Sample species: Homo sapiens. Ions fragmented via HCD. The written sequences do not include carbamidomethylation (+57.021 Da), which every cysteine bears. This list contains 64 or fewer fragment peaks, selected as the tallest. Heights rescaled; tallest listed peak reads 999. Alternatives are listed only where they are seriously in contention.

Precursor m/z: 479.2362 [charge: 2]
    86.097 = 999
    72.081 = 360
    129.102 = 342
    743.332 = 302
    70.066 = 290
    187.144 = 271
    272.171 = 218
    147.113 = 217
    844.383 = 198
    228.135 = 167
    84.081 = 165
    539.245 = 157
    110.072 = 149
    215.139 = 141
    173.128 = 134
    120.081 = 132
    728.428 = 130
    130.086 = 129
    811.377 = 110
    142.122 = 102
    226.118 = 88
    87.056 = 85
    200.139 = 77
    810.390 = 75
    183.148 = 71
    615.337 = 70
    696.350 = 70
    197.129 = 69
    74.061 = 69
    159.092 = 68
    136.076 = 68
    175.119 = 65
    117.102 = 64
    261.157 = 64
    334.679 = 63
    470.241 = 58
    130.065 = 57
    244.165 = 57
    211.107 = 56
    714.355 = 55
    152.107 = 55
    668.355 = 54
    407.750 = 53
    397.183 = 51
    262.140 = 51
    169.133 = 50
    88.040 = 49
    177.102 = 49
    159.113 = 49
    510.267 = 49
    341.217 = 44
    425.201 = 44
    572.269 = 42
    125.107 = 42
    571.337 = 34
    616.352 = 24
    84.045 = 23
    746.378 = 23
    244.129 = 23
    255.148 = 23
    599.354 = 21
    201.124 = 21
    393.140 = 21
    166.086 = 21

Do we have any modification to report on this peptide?
No modification to report.

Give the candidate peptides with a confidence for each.
LTGFGGYDK, probability 0.99

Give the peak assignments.
74.061 (immonium T), 84.081 (immonium K-NH3), 86.097 (immonium L/I), 88.040 (immonium D), 120.081 (immonium F), 129.102 (y1-H2O), 130.086 (y1-NH3), 136.076 (immonium Y), 147.113 (y1), 187.144 (a2), 197.129 (b2-H2O), 215.139 (b2), 244.129 (y2-H2O), 244.165 (a3), 262.140 (y2), 393.140 (internal-GGYD), 425.201 (y3), 539.245 (y5), 743.332 (y7), 844.383 (y8)